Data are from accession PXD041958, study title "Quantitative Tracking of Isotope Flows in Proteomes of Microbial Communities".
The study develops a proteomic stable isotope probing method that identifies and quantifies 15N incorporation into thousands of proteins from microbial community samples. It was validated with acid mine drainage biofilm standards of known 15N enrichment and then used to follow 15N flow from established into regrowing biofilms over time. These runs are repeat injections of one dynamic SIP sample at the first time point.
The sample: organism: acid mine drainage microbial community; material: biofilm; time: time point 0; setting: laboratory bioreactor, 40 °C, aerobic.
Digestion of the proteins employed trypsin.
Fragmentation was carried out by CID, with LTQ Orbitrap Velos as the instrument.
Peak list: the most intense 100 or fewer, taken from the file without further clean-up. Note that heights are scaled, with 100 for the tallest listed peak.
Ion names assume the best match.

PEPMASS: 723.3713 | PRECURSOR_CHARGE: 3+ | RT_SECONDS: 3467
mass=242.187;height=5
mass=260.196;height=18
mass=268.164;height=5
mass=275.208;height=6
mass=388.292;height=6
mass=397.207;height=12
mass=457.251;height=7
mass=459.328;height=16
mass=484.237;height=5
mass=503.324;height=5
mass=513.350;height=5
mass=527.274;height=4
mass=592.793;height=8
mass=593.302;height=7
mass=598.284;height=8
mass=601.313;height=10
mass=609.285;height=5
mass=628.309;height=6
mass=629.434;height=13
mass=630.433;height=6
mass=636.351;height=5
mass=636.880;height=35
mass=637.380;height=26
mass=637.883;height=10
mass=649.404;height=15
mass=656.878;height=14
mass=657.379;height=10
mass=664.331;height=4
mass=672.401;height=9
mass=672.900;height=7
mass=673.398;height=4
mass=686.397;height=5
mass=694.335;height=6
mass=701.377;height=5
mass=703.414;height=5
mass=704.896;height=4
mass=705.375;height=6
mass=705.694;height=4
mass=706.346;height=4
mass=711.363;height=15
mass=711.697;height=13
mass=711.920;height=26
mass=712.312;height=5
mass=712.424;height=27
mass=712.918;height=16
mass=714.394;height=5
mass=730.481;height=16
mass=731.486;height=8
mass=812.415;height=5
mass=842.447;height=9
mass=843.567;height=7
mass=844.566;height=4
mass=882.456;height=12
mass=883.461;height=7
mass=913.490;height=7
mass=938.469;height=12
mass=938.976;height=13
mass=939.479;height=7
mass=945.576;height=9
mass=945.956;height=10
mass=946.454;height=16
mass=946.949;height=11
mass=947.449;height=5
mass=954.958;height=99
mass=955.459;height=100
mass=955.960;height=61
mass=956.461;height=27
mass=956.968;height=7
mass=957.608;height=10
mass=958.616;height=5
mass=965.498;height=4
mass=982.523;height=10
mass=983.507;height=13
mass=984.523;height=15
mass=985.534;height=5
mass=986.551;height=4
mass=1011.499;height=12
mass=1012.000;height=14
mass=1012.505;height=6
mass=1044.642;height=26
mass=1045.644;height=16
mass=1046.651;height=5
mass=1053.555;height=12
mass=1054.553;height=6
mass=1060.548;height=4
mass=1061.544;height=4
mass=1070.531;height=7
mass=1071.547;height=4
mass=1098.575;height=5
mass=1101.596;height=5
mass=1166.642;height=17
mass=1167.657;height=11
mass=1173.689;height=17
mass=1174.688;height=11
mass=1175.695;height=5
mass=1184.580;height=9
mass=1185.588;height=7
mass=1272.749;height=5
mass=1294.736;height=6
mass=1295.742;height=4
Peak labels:
y2 +LK	260.196
y4 +KD	503.324
y7 +YSE	882.456
y8 +T	983.507
y9 +S	1070.531
y10 +N	1184.580
y10^2	592.793
y11^2 +A	628.309
b7	842.447
b8 +A	913.490
b8^2	457.251
b9 +A	984.523
b10 +N	1098.575
b11^2 +S	593.302
b17^2	954.958
b18^2 +L	1011.499
y2-H2O	242.187
y6-H2O	701.377
y8-H2O	965.498
b17-H2O^2	945.956
b17-NH3^2	946.454
y7+i	883.461
b17-NH3^2+i	946.949
b17-NH3^2+2i	947.449
b17^2+i	955.459
b17^2+2i	955.960
b17^2+3i	956.461
b9+i	985.534
b18^2+i	1012.000
b18^2+2i	1012.505
y10+i	1185.588
Likeliest peptide: MRQLAIEAANSTYSEKDLK (prob. 0.99)
Elemental formula: C92H154N26O32S
Precursor mass error: -1.0 ppm
Bonds covered: 9 of 18
Neutral mass: 2167.092 Da
Stretches of unproven order: M1-E7, Y13-E15, K16-D17